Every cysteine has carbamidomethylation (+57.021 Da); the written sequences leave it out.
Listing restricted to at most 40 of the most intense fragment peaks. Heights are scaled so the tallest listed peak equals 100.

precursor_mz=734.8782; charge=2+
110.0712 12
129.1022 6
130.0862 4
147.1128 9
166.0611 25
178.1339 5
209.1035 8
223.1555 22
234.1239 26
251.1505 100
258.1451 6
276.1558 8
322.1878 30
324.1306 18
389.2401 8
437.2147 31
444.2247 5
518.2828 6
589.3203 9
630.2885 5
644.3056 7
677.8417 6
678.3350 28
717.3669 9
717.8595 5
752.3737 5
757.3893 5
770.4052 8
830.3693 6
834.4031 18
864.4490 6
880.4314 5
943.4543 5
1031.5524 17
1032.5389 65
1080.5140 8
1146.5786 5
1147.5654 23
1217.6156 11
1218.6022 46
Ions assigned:
147.1128: y1
276.1558: y2
389.2401: y3
518.2828: y4
589.3203: y5
864.4490: y7
1032.5389: y9
1147.5654: y10
1218.6022: y11
678.3350: y12²⁺
251.1505: b2
322.1878: b3
437.2147: b4
752.3737: b7
880.4314: b8
1080.5140: b10
129.1022: y1-H2O
130.0862: y1-NH3
258.1451: y2-H2O
223.1555: a2
209.1035: internal-HA
324.1306: internal-HAD
444.2247: internal-PAFQ
644.3056: internal-PAFQAQ[+0.9840]
110.0712: imm(H)
Assignment: LHADPAFQAQ[+0.9840]LEK, confident, 99%
PTMs: deamidation on Q10; Elemental formula: C66H101N17O21; Matched intensity: 75%; Bond coverage: 11 of 12; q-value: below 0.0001

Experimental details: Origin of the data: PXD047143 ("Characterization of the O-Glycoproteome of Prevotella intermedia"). This one is from Prevotella intermedia ATCC 25611 = DSM 20706. Sample details: strain: ATCC 25611. Cleaved with trypsin. Instrument used: Orbitrap Fusion Lumos.